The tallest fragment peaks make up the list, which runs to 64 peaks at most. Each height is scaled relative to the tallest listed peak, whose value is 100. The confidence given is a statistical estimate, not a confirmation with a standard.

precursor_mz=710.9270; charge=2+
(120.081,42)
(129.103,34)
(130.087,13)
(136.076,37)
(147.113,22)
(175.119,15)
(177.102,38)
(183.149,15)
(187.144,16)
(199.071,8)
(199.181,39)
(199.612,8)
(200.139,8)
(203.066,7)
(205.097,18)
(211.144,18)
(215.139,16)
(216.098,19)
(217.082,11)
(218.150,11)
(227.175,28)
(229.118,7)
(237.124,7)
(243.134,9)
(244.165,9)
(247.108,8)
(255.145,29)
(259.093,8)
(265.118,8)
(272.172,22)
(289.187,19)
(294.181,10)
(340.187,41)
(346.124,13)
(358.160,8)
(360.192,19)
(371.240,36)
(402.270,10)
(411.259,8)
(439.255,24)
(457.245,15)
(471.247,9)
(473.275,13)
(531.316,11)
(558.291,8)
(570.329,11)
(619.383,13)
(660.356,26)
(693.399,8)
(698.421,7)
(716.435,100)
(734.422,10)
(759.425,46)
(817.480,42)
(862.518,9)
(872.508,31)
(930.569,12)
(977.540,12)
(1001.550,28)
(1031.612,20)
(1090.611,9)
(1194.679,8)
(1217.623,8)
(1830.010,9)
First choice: LLYTITPPVYIK (confident, 99%)
Chemical formula: C71H113N13O17
Precursor error: +1.2 ppm
Intensity explained: 37%
Precursor neutral mass: 1419.839 Da
Ions assigned: 129.103 y1-H2O+, 130.087 y1-NH3+, 136.076 imm. Y, 147.113 y1+, 199.181 a2+, 227.175 b2+, 294.181 internal PPV, 360.192 internal PVY, 457.245 internal PPVY, 473.275 b4-H2O+, 570.329 internal PPVYI, 619.383 y5+, 716.435 y6+, 817.480 y7+, 930.569 y8+, 1031.612 y9+, 1194.679 y10+
Another precursor seems to contribute: GFSQEIVEEIAAK, charge 2, m/z 710.87; its peaks: 205.097 b2+, 218.150 y2+, 289.187 y3+, 402.270 y4+, 531.316 y5+, 660.356 y6+, 759.425 y7+, 872.508 y8+, 1001.550 y9+

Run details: Recorded for this sample: organism: Treponema phagedenis; material: cell pellet. Peptides were produced with trypsin as the protease. Instrument for these spectra: Q Exactive.